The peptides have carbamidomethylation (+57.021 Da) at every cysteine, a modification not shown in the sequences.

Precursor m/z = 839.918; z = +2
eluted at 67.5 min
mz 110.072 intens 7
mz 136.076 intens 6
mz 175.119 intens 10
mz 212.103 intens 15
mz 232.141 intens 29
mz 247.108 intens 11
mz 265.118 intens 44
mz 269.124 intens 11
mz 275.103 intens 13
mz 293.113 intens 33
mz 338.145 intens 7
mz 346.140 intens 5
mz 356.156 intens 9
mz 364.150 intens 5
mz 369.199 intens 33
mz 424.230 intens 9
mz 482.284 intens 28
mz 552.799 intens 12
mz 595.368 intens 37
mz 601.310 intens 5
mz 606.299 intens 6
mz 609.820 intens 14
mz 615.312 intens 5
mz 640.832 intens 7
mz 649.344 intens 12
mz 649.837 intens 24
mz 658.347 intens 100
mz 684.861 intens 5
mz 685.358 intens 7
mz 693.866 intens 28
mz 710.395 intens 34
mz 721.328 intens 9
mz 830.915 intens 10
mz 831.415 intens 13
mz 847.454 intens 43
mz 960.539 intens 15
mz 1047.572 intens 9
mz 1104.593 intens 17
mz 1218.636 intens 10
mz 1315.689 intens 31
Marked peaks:
110.07	imm H
136.08	imm Y
175.12	y1
212.10	int. PN
232.14	y2
265.12	a2
269.12	int. PNG
275.10	b2-H2O
293.11	b2
346.14	b3-H2O
356.16	int. PNGS
364.15	b3
369.20	y3
424.23	y7++
482.28	y4
552.80	y10++
595.37	y5
601.31	y11-NH3++
606.30	int. PNGSLH
609.82	y11++
649.34	y12-H2O++
649.84	y12-NH3++
658.35	y12++
684.86	y13-H2O++
685.36	y13-NH3++
693.87	y13++
710.40	y6
830.92	precursor-H2O++
831.42	precursor-H2O++ 13C
847.45	y7
960.54	y8
1047.57	y9
1104.59	y10
1218.64	y11
1315.69	y12
Candidate peptides:
  EYAPNGSLHDILHGR	99%
PTMs: none | Chemical formula: C73H111N23O23 | Share of listed intensity explained: 95% | Taxon: Arabidopsis thaliana | Peptide ends: one end was not made by the enzyme | Residues whose order the peaks leave open: E1-Y2

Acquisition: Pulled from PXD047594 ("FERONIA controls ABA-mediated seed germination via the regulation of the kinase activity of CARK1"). The analysed material came from Arabidopsis thaliana. Sample conditions: material: immunoprecipitated protein; extract: immunoprecipitation, tryptic digest. Proteolysis was carried out with trypsin. Spectra were acquired by HCD fragmentation; the instrument was Q Exactive HF.